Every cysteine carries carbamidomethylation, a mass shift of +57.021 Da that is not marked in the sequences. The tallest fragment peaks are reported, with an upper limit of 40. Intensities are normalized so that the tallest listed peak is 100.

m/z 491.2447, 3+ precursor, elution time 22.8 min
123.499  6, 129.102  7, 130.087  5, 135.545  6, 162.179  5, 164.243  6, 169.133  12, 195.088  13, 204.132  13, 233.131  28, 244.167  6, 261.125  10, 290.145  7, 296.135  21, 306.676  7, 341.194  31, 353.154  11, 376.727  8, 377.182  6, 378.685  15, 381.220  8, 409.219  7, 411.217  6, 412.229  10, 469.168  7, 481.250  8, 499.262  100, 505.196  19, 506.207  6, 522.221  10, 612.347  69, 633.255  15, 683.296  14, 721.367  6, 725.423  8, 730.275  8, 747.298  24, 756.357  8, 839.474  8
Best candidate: M(ox)LEDQNLISAHGK - firm, 99%
Modified residues: oxidation on M1
Monoisotopic mass: 1470.7137 Da
Matched intensity: 77%
Backbone bonds with an ion: 9 of 12
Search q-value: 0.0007
Stretches of unproven order: M1-L2, E3-D4, G12-K13
What each peak is: 499.26: y5; 612.35: y6; 341.19: y3; 233.13: a2; 747.30: b6; 296.14: internal-SAH; 505.20: b4; 633.26: b5; 683.30: b6-CH4SO; 195.09: internal-HG; 204.13: y2; 353.15: internal-SAHG; 261.13: b2; 412.23: y4; 730.28: b6-NH3; 725.42: y7; 839.47: y8; 481.25: y5-H2O; 409.22: internal-ISAH; 129.10: y1-H2O; 306.68: y6++; 130.09: y1-NH3

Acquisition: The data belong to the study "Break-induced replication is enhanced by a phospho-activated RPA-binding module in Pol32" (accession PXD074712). Organisms in this study: Escherichia coli and Saccharomyces cerevisiae. Sample details: material: recombinant Trx-Pol32 RBM (aa 248-264) fusion protein expressed in E. coli; treatment: in vitro kinase reaction with TAP-tagged Rim11. The peptides result from digestion with trypsin. Tandem mass spectra were obtained on Orbitrap Exploris 480 by means of HCD fragmentation.